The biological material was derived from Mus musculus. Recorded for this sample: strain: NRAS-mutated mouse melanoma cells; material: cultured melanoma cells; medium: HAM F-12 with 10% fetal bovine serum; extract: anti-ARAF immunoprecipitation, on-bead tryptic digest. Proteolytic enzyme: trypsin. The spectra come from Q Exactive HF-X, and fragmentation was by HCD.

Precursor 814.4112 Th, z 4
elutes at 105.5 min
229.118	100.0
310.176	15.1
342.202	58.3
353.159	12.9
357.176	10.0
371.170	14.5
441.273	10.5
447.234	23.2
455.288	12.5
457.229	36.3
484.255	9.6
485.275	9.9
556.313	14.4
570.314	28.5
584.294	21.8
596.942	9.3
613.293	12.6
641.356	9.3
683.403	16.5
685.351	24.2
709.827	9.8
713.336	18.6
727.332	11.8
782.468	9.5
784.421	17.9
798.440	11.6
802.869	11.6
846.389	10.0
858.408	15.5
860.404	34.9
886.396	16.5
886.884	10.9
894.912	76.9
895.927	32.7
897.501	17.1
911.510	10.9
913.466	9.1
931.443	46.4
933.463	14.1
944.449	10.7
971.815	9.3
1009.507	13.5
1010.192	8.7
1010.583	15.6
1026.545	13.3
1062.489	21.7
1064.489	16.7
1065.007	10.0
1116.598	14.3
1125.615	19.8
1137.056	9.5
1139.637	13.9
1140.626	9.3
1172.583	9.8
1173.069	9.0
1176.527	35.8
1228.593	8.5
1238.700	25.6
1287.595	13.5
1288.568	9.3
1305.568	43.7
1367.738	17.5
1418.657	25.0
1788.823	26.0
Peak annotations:
| m/z | ion |
|---|---|
| 310.176 | y(2) +YK |
| 447.234 | y(3) +H |
| 584.294 | y(4) +H |
| 713.336 | y(5) +E |
| 357.176 | y(5)^2+ |
| 860.404 | y(6) +F |
| 931.443 | y(7) +A |
| 1062.489 | y(8) +M |
| 1176.527 | y(9) +N |
| 1305.568 | y(10) +E |
| 1418.657 | y(11) +L |
| 709.827 | y(11)^2+ |
| 802.869 | y(12)^2+ +W |
| 846.389 | y(13)^2+ +S |
| 1788.823 | y(14) +P |
| 894.912 | y(14)^2+ |
| 596.942 | y(14)^3+ |
| 944.449 | y(15)^2+ +V |
| 1137.056 | y(18)^2+ +KQE |
| 933.463 | y(23)^3+ |
| 971.815 | y(24)^3+ +D |
| 1009.507 | y(25)^3+ +L |
| 229.118 | b(2) +DL |
| 342.202 | b(3) +L |
| 457.229 | b(4) +D |
| 570.314 | b(5) +L |
| 683.403 | b(6) +L |
| 782.468 | b(7) +V |
| 911.510 | b(8) +E |
| 1238.700 | b(11) +AKQ |
| 1367.738 | b(12) +E |
| 886.396 | y(14)-17^2+ |
| 1064.489 | y(17)-17^2+ |
| 353.159 | PSW-18 internal |
| 371.170 | PSW internal |
| 441.273 | DLLV internal |
| 455.288 | LLDL internal |
| 484.255 | PSWL internal |
| 485.275 | KQEV internal |
Top hit: DLLDLLVEAKQEVPSWLENMAFEHHYK
Confidence: high, 99%
PTMs: none | Monoisotopic mass: 3253.6118 Da | Share of listed intensity explained: 73% | Cleavages seen: 23 of 26 | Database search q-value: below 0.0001 | Measured neutral mass: 3253.616 Da